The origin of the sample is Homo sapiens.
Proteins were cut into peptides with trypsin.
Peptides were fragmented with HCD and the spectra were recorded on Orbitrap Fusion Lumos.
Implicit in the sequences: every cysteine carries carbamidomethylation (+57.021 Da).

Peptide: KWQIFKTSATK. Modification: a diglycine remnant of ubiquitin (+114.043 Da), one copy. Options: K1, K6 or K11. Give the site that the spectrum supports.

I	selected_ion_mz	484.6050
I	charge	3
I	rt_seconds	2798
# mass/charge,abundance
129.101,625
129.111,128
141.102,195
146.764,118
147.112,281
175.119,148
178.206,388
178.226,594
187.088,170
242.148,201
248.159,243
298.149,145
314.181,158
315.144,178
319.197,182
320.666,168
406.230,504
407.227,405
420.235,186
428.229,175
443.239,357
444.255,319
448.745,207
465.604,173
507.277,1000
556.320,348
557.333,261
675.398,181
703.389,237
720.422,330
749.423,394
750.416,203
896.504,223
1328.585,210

b3 at 443.239, b4 at 556.320 and y6 at 749.423 can be matched with the modification on K6, but not with it on K1. y1 at 147.112, y4 at 406.230 and y5 at 507.277 can be explained by K6 but not by K11. Assigned site K6: KWQIFK[GG]TSATK.

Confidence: 0.99
Fragment matches: 507.28 = y5; 129.10 = y1-H2O; 406.23 = y4; 749.42 = y6; 443.24 = b3; 556.32 = b4; 147.11 = y1; 248.16 = y2; 703.39 = b5; 448.75 = y7++; 319.20 = y3; 675.40 = a5; 428.23 = int(WQI)